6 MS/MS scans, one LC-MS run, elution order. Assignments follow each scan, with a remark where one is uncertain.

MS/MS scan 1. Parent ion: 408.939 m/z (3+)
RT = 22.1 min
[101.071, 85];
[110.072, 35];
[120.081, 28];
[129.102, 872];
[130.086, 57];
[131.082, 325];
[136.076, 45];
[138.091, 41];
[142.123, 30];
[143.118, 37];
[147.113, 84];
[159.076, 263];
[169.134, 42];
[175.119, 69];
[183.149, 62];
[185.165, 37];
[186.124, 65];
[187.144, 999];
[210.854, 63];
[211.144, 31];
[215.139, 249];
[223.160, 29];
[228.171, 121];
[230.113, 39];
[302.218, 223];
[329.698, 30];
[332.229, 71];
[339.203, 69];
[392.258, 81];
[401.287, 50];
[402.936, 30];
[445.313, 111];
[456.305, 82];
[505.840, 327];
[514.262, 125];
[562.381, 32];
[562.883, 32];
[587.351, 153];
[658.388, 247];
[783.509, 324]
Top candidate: TLVKPLQIGKK (firm, 99%)
Calculated monoisotopic mass: 1223.7965 Da
Order taken from the database: P5-Q7, G9-K10
What each peak is: {"187.144": "a2", "129.102": "y1-18", "505.840": "y9^2+", "783.509": "y7", "215.139": "b2", "228.171": "internal VK", "445.313": "y4", "101.071": "Q immonium", "147.113": "y1", "456.305": "y8^2+", "392.258": "y7^2+", "332.229": "y3", "339.203": "internal PLQ", "186.124": "internal GK", "183.149": "internal PL-28", "130.086": "y1-17", "562.883": "y10^2+ isotope", "562.381": "y10^2+", "211.144": "internal PL", "402.936": "p-18^3+", "223.160": "y4^2+"}

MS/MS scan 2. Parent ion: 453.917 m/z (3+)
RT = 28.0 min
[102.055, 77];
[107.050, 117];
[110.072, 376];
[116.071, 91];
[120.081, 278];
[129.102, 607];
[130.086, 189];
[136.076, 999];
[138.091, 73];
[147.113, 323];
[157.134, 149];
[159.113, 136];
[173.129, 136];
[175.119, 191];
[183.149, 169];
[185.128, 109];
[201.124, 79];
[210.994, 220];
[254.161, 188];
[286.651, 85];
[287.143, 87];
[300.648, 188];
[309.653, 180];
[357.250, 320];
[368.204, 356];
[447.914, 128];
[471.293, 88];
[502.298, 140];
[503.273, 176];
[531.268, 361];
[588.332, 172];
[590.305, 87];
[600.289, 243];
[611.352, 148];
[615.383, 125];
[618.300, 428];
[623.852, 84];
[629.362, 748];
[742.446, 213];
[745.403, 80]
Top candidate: RPNYSLGTNPIK (firm, 99%)
Calculated monoisotopic mass: 1358.7306 Da
Order taken from the database: R1-P2, G7-T8, P10-I11
What each peak is: {"136.076": "Y immonium", "629.362": "y6", "129.102": "y1-18", "618.300": "b5", "531.268": "b4", "368.204": "b3", "147.113": "y1", "357.250": "y3", "600.289": "b5-18", "742.446": "y7", "130.086": "y1-17", "254.161": "b2", "300.648": "b5-18^2+", "309.653": "b5^2+", "503.273": "a4", "611.352": "y6-18", "173.129": "internal SL-28", "447.914": "p-18^3+", "471.293": "y4", "590.305": "a5", "201.124": "internal SL"}

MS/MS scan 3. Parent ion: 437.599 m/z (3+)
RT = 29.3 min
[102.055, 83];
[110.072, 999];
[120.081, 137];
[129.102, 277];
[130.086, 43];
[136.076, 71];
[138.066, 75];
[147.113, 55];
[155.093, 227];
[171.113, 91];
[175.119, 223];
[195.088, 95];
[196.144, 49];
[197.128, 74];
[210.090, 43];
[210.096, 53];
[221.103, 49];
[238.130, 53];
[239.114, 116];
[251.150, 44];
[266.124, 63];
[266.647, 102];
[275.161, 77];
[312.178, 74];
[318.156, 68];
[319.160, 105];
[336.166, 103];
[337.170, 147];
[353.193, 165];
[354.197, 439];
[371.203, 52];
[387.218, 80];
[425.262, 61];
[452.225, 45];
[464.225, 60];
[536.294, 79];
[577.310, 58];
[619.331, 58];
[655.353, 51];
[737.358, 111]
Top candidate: IEKPVLFIHSK (tentative, 60%) or another sequence or form (tentative, 40%)
What each peak is: {"110.072": "H immonium", "354.197": "b3-17", "129.102": "y1-18", "353.193": "y3-18", "120.081": "F immonium", "102.055": "E immonium", "147.113": "y1", "371.203": "y3", "130.086": "y1-17"}

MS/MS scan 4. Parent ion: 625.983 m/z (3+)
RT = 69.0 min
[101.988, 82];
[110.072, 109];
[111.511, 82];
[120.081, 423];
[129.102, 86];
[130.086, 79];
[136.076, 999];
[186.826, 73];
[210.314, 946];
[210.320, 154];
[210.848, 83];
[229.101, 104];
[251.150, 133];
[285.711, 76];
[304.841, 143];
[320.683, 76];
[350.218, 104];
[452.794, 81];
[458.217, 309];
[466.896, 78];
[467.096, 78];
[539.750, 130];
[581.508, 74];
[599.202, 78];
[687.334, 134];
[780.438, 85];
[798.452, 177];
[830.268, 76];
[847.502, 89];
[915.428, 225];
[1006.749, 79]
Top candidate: LHVVTTFYPMYEFTK (good, 90%)
Calculated monoisotopic mass: 1874.9277 Da
Order taken from the database: L1-H2, V4-F7, P9-M10, Y11-K15
What each peak is: {"136.076": "Y immonium", "120.081": "F immonium", "458.217": "y7^2+", "915.428": "y7", "798.452": "b7", "687.334": "y5", "251.150": "b2", "539.750": "y8^2+", "110.072": "H immonium", "350.218": "b3", "229.101": "internal PM", "129.102": "y1-18", "780.438": "b7-18", "130.086": "y1-17"}

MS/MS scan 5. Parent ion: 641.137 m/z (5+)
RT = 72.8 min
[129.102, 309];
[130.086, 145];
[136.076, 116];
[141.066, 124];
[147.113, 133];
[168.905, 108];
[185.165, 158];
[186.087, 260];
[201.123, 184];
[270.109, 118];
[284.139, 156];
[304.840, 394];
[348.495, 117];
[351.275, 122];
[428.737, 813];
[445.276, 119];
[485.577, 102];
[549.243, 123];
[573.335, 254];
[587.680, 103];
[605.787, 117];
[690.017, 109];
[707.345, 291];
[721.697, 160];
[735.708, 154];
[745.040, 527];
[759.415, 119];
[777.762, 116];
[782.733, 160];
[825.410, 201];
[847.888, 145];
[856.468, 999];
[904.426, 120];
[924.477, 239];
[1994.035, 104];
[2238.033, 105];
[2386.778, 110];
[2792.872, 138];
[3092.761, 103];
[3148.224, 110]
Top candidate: ANLKPGDEVVITYMEHHANIIPWQQAVK (good, 90%)
Calculated monoisotopic mass: 3200.6441 Da
Order taken from the database: A1-N2, L3-E8, V10-N19, Q25-V27
What each peak is: {"856.468": "y7", "428.737": "y7^2+", "745.040": "b20^3+", "129.102": "y1-18", "707.345": "b19^3+", "186.087": "b2", "573.335": "y5", "924.477": "b9", "825.410": "b8", "782.733": "b21^3+", "284.139": "internal PW", "130.086": "y1-17", "147.113": "y1", "759.415": "y6", "445.276": "y4", "270.109": "internal PGD", "136.076": "Y immonium"}

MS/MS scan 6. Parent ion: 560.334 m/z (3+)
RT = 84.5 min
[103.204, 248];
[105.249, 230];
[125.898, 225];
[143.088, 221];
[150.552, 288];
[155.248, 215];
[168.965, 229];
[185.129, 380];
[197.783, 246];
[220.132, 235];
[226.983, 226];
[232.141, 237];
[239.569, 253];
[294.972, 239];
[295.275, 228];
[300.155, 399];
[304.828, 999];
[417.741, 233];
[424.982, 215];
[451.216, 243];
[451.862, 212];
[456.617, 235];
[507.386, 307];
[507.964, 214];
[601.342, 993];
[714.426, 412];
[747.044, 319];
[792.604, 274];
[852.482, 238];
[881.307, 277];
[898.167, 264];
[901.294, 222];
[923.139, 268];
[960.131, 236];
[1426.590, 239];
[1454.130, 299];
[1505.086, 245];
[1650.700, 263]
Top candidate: LADIAAPSILLGQAIGR (good, 90%)
Calculated monoisotopic mass: 1677.9778 Da
Order taken from the database: L1-A2, I4-I9, G12-I15, G16-R17
What each peak is: {"601.342": "y6", "714.426": "y7", "300.155": "b3", "185.129": "b2", "852.482": "b9", "232.141": "y2"}

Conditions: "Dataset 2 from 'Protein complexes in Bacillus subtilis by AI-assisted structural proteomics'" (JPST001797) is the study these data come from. Biological source: Bacillus subtilis subsp. subtilis str. 168. Experimental condition: strain: 168; material: cell debris (insoluble fraction); treatment: in-cell crosslinking with DSSO; fraction: SCX 14. Proteins were digested with trypsin. Instrument = Q Exactive HF.